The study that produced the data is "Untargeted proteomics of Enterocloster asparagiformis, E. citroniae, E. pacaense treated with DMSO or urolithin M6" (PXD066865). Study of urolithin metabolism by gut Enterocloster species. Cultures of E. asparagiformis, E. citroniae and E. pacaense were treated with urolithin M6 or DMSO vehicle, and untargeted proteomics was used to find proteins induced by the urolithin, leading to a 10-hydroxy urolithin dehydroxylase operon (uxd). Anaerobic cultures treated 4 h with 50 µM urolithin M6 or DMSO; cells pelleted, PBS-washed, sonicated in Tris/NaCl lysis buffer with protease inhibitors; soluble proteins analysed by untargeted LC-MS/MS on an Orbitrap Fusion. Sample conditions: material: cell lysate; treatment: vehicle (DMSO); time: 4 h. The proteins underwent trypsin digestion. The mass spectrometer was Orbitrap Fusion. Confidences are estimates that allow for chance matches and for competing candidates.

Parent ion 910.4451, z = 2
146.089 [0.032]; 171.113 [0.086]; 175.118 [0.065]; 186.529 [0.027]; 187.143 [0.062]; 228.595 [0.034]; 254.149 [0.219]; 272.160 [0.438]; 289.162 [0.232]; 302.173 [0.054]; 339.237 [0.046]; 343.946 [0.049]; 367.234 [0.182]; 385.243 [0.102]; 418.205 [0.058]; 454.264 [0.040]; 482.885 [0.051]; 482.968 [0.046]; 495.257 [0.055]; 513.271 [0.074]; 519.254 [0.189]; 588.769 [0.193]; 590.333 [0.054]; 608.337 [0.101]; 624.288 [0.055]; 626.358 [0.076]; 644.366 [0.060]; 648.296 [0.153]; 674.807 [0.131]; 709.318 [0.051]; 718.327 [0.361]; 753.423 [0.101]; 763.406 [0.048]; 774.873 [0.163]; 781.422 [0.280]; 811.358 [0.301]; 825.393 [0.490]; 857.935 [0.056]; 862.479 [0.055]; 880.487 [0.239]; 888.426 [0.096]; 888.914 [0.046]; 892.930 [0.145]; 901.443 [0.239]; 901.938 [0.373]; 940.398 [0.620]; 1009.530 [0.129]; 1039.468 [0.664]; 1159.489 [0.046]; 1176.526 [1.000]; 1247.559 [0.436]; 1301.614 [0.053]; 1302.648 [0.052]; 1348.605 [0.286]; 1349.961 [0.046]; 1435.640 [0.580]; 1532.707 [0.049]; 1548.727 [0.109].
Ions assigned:
171.113 b2
175.118 y1
254.149 b3-H2O
272.160 b3
289.162 y2
302.173 internal TIS
367.234 b4-H2O
385.243 b4
418.205 y3
454.264 b5-H2O
519.254 y4
588.769 y9²⁺
624.288 y10²⁺
626.358 b7-H2O
644.366 b7
648.296 y5
674.807 y11²⁺
709.318 y12-H2O²⁺
718.327 y12²⁺
753.423 a8
763.406 b8-H2O
774.873 y13²⁺
781.422 b8
811.358 y6
825.393 y14²⁺
862.479 b9-H2O
880.487 b9
901.443 p-H2O²⁺
901.938 p-NH3²⁺
940.398 y7
1009.530 b10
1039.468 y8
1159.489 y9-NH3
1176.526 y9
1247.559 y10
1348.605 y11
1435.640 y12
1548.727 y13
Putative IDs:
1. GITISTAHVEYETENR	very strong
Formula: C77H122N22O29; Calculated mass: 1818.8748 Da; Mass error: +0.5 ppm; Backbone bonds with an ion: 14 of 15; Precursor neutral mass: 1818.876 Da; Stretches of unproven order: G1-I2